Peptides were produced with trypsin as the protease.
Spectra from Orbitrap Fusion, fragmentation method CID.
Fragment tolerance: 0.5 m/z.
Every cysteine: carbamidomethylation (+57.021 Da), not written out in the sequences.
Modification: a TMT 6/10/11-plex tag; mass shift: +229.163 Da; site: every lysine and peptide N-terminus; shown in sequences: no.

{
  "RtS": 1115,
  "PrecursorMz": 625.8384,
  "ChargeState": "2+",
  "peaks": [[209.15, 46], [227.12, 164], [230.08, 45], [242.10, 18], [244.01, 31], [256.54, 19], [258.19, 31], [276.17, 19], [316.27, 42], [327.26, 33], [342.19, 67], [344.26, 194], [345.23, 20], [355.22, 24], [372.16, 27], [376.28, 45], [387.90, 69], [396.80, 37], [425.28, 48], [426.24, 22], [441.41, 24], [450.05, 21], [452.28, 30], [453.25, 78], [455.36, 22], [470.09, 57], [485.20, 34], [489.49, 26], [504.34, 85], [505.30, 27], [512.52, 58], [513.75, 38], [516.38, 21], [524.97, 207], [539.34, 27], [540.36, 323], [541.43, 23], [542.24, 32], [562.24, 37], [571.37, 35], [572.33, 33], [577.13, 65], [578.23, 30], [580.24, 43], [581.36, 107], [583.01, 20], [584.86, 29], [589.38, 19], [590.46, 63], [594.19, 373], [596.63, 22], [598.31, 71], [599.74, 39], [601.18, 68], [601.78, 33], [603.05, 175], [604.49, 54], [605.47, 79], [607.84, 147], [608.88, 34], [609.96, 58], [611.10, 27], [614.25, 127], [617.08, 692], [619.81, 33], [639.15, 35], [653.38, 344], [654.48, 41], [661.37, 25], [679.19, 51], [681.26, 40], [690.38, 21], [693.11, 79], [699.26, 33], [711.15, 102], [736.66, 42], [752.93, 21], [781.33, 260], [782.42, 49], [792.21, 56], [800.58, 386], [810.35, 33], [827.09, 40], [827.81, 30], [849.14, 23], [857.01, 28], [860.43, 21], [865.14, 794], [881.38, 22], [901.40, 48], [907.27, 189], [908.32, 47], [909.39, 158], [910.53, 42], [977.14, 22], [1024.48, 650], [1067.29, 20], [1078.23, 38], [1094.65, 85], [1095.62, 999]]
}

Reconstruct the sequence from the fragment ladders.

A precursor at m/z 625.8384 with charge 2+ means a neutral mass of 1249.662 Da.

y series, reading in from the C-terminus, initial value water plus a proton (19.018):
y2 227.12: +208.10 = possibly A + H (order not shown)
y3 342.19: +115.07 = D
y4 470.09: +127.90 = Q
y5 598.31: +128.22 = Q
y6 711.15: +112.84 = L/I
y7 810.35: +99.20 = V
y8 907.27: +96.92 = P
Subtract the last y ion from the whole peptide (MH+): 343.40 = N with the terminal +229.16

b ions: N-terminus first, starting mass one proton (1.007):
b1 344.26: +343.25 = N with the terminal +229.16
b3 540.36: +196.10 = possibly P + V (order not shown)
b4 653.38: +113.02 = L/I
b5 781.33: +127.95 = Q
b6 909.39: +128.06 = Q
b7 1024.48: +115.09 = D
b8 1095.62: +71.14 = A
What remains between the final b ion and the whole peptide (MH+, less water)? 137.04 = H

This spectrum was matched to NPVLQQDAH, which has a computed mass of 1249.662 Da. Telling L from I takes more than these masses.

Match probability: 99%
Assignments: 227.12 is y2 | 316.27 is a1 | 342.19 is y3 | 344.26 is b1 | 470.09 is y4 | 540.36 is b3 | 541.43 is b3+i | 580.24 is y5-18 | 598.31 is y5 | 617.08 is precursor-18^2 | 653.38 is b4 | 654.48 is b4+i | 711.15 is y6 | 781.33 is b5 | 782.42 is b5+i | 810.35 is y7 | 907.27 is y8 | 908.32 is y8+i | 909.39 is b6 | 910.53 is b6+i | 1024.48 is b7 | 1095.62 is b8